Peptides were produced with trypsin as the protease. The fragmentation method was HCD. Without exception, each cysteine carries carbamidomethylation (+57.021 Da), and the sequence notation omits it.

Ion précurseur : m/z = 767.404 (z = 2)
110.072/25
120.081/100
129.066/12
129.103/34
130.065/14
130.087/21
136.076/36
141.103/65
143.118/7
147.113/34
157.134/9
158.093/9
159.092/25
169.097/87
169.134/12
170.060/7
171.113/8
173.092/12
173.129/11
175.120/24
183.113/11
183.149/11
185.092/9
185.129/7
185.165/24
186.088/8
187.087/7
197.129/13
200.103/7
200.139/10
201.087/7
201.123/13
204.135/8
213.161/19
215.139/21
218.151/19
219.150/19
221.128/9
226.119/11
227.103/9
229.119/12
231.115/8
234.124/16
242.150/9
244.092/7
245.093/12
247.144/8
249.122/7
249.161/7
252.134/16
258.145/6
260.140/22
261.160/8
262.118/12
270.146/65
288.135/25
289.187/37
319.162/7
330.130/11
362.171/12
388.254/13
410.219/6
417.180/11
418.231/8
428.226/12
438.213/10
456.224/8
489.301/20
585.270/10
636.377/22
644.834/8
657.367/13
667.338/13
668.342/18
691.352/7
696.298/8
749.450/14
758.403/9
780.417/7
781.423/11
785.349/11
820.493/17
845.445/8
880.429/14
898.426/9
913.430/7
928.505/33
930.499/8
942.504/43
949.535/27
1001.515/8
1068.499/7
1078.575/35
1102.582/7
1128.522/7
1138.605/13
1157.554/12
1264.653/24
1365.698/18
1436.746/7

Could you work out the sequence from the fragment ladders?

Precursor (2+) at m/z 767.404: neutral mass 1532.793 Da.

y ions: C-terminus first, starting mass water plus a proton (19.018):
y1 147.113: +128.095 = K
y2 218.151: +71.038 = A
y3 289.187: +71.036 = A
y4 388.254: +99.067 = V
y5 489.301: +101.047 = T
y6 636.377: +147.076 = F
y7 749.450: +113.073 = L/I
y8 820.493: +71.043 = A
y9 949.535: +129.042 = E
y10 1078.575: +129.040 = E
y11 1264.653: +186.078 = W
y12 1365.698: +101.045 = T
y13 1436.746: +71.048 = A
From the last y ion up to MH+: 97.05 = P

b ions: N-terminus first, starting mass one proton (1.007):
b2 169.097: +168.090 = a gap, perhaps A + P
b3 270.146: +101.049 = T
b4 456.224: +186.078 = W
b5 585.270: +129.046 = E
b7 785.349: +200.079 = a gap, perhaps A + E
b8 898.426: +113.077 = L/I

The sequence assigned to this spectrum is PATWEEALFTVAAK, and its computed mass is 1532.787 Da. These steps cannot tell L from I.

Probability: 0.99
Peaks accounted for:
F immonium: 120.08
y1-H2O: 129.10
y1-NH3: 130.09
a2: 141.10
internal VA-CO: 143.12
y1: 147.11
internal AL-CO: 157.13
W immonium: 159.09
b2: 169.10
internal VA: 171.11
internal AT: 173.09
internal AL: 185.13
y2-H2O: 200.14
internal EA: 201.09
y2-NH3: 201.12
y2: 218.15
internal FT-CO: 221.13
internal FT-H2O: 231.12
a3: 242.15
internal FT: 249.12
b3-H2O: 252.13
internal TW-CO: 260.14
internal LF: 261.16
b3: 270.15
internal TW: 288.14
y3: 289.19
internal EEA: 330.13
y4: 388.25
internal TWE: 417.18
a4: 428.23
b4-H2O: 438.21
b4: 456.22
y5: 489.30
b5: 585.27
y6: 636.38
b6-H2O: 696.30
y7: 749.45
parent-H2O^2: 758.40
b7: 785.35
y8: 820.49
b8-H2O: 880.43
b8: 898.43
y9: 949.54
y10: 1078.58
b10-H2O: 1128.52
y11: 1264.65
y12: 1365.70
y13: 1436.75